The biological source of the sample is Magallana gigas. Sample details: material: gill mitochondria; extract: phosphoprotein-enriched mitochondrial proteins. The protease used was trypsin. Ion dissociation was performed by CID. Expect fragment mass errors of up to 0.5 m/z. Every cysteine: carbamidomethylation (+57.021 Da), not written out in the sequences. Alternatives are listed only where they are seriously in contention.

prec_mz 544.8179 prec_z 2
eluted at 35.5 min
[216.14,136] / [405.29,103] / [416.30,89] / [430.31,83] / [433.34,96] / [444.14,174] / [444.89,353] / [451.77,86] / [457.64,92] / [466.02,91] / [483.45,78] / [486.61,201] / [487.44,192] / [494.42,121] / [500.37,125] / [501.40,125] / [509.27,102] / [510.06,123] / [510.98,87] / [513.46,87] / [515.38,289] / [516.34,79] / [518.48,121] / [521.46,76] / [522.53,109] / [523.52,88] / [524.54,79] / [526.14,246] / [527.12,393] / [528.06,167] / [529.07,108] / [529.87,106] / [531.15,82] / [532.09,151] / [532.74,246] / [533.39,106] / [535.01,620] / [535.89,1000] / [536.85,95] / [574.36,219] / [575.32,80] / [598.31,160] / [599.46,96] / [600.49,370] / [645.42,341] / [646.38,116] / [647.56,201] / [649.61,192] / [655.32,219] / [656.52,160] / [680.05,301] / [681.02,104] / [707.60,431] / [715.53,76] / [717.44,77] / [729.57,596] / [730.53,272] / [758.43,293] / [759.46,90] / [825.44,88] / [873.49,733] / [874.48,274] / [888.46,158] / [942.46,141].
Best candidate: SKDLASQIVK, probability 99%
Precursor mass error: -2.3 ppm | Intensity explained: 34% | Neutral mass: 1087.621 Da
Interpreted peaks: b2 at 216.14 | a4 at 416.30 | b4 at 444.14 | y9(2+) at 501.40 | b5 at 515.38 | b5 M+1 at 516.34 | prec-H2O(2+) at 535.89 | y5 at 574.36 | y5 M+1 at 575.32 | y6 at 645.42 | y6 M+1 at 646.38 | y7 at 758.43 | y7 M+1 at 759.46 | b8-H2O at 825.44 | y8 at 873.49 | y8 M+1 at 874.48 | b9 at 942.46